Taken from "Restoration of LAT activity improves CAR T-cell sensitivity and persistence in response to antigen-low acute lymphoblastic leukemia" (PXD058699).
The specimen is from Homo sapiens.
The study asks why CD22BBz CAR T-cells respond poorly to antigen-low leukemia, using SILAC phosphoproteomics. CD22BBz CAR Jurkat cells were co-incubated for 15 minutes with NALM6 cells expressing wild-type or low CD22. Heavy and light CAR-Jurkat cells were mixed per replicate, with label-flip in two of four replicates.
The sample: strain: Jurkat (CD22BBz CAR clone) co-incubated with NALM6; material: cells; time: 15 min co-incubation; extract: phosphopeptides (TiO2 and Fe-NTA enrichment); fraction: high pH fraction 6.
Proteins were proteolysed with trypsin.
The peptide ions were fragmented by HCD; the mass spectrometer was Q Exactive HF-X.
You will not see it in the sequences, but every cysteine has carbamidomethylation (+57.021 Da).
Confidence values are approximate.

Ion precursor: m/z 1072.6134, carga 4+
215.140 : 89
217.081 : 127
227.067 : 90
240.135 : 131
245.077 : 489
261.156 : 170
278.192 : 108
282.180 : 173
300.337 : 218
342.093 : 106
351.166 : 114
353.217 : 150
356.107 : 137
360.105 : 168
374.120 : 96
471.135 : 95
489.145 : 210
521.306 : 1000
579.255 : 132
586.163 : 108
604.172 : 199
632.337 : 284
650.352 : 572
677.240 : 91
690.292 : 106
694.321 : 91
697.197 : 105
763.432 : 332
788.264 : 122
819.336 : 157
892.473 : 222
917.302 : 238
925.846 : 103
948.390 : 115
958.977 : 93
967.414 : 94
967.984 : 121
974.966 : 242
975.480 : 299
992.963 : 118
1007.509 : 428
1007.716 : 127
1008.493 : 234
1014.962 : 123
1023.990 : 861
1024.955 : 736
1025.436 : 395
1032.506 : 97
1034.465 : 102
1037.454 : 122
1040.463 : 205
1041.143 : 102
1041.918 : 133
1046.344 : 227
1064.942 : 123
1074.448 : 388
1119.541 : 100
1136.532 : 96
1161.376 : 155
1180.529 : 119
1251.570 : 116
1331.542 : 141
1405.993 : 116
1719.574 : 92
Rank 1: K[+4.0251]EDS[+79.9663]DEEEDDDS[+79.9663]EEDEEDDEDEDEDEDEIEPAAMK[+4.0251], probability 90%
Monoisotopic mass: 4286.4186 Da
Precursor mass error: +1.4 ppm
Cleavages seen: 13 of 34
Fragment matches:
215.140 : 89 [?]
217.081 : 127 [?]
227.067 : 90 [?]
240.135 : 131 [internal PAA]
245.077 : 489 [?]
261.156 : 170 [y5++]
278.192 : 108 [?]
282.180 : 173 [y2]
300.337 : 218 [?]
342.093 : 106 [internal EDD-H2O]
351.166 : 114 [?]
353.217 : 150 [y3]
356.107 : 137 [internal DEE-H2O]
360.105 : 168 [internal EDD]
374.120 : 96 [internal DEE]
471.135 : 95 [?]
489.145 : 210 [internal EEDD]
521.306 : 1000 [y5]
579.255 : 132 [?]
586.163 : 108 [?]
604.172 : 199 [?]
632.337 : 284 [y6-H2O]
650.352 : 572 [y6]
677.240 : 91 [?]
690.292 : 106 [b6-H3PO4]
694.321 : 91 [?]
697.197 : 105 [?]
763.432 : 332 [y7]
788.264 : 122 [b6]
819.336 : 157 [b7-H3PO4]
892.473 : 222 [y8]
917.302 : 238 [b7]
925.846 : 103 [?]
948.390 : 115 [b8-H3PO4]
958.977 : 93 [?]
967.414 : 94 [?]
967.984 : 121 [?]
974.966 : 242 [?]
975.480 : 299 [?]
992.963 : 118 [?]
1007.509 : 428 [y9]
1007.716 : 127 [?]
1008.493 : 234 [?]
1014.962 : 123 [?]
1023.990 : 861 [?]
1024.955 : 736 [?]
1025.436 : 395 [?]
1032.506 : 97 [?]
1034.465 : 102 [?]
1037.454 : 122 [?]
1040.463 : 205 [?]
1041.143 : 102 [?]
1041.918 : 133 [?]
1046.344 : 227 [b8]
1064.942 : 123 [?]
1074.448 : 388 [?]
1119.541 : 100 [?]
1136.532 : 96 [y10]
1161.376 : 155 [b9]
1180.529 : 119 [?]
1251.570 : 116 [y11]
1331.542 : 141 [?]
1405.993 : 116 [?]
1719.574 : 92 [?]